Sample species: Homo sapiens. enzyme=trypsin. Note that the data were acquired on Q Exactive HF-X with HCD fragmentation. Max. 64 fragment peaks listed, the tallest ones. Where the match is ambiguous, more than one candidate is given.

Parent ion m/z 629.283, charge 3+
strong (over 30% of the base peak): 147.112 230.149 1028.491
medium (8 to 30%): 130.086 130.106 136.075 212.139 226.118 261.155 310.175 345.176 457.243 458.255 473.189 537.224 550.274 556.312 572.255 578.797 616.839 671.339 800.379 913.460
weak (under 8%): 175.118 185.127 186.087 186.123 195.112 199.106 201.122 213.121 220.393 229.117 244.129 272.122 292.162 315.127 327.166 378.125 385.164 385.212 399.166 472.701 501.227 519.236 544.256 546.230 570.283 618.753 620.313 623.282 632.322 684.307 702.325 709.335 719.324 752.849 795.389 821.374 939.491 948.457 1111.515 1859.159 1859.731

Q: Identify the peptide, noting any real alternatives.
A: EDHGRGYFEYIEENK - 0.99

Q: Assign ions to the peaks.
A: 147.112 [y(1) +K]; 261.155 [y(2) +N]; 519.236 [y(4) +EE]; 632.322 [y(5) +I]; 795.389 [y(6) +Y]; 752.849 [y(12)^2]; 821.374 [y(13)^2 +H]; 546.230 [b(9)^2]; 684.307 [b(11)^2 +YI]; 130.086 [y(1)-NH3]; 244.129 [y(2)-NH3]; 501.227 [y(4)-H2O]; 399.166 [b(7)-H2O^2]; 472.701 [b(8)-H2O^2]; 473.189 [b(8)-NH3^2]; 537.224 [b(9)-H2O^2]; 618.753 [b(10)-H2O^2]; 623.282 [precursor-H2O^3]; 136.075 [imm Y]
Looks chimeric with: TKDIEDVFYK/2 at m/z 629.32, with 230.149 [b(2)]; 310.175 [y(2)]; 345.176 [b(3)]; 457.243 [y(3)]; 556.312 [y(4)]; 671.339 [y(5)]; 702.325 [b(6)]; 800.379 [y(6)]; 913.460 [y(7)]; 1028.491 [y(8)]